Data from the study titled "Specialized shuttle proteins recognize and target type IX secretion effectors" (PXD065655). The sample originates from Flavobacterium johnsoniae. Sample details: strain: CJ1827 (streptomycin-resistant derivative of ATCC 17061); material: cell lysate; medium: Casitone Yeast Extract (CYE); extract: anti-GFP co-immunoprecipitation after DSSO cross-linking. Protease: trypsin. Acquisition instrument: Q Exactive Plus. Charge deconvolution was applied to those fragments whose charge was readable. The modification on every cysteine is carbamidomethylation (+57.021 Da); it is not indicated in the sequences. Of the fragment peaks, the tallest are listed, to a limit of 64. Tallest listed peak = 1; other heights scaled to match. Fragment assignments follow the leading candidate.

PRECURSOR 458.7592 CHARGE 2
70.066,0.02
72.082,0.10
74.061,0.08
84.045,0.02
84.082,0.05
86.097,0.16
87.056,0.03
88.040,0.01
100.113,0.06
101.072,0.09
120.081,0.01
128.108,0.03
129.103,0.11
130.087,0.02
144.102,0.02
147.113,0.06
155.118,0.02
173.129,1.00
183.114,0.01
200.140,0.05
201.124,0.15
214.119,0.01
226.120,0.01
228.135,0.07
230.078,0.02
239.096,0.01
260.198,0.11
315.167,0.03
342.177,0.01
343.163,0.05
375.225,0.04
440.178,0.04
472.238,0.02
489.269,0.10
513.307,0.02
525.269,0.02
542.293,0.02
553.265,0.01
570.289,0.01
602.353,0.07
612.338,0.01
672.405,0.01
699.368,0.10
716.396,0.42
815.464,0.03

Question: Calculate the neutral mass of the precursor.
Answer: The m/z less the proton mass (1.00728), all multiplied by 2, is 915.504 Da.

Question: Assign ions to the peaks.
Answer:
ion	m/z
y1	147.113
y2	260.198
y3	375.225
y4	489.269
y5	602.353
y6	716.396
y7	815.464
b2	201.124
b3	315.167
b5	542.293
y1-H2O	129.103
y1-NH3	130.087
y4-NH3	472.238
y6-NH3	699.368
b2-H2O	183.114
b5-NH3	525.269
a1	74.061
a2	173.129
internal NL-CO	200.140
internal VN	214.119
internal NL	228.135
internal ND	230.078
internal NLN	342.177
internal LND	343.163
immonium V	72.082
immonium K-NH3	84.082
immonium L/I	86.097
immonium N	87.056
immonium D	88.040

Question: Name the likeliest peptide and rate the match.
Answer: TVNLNDLK (99%)

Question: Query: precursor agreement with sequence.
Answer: The calculated m/z is 458.7585, so the error is +1.4 ppm.

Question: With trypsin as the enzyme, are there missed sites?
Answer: None present.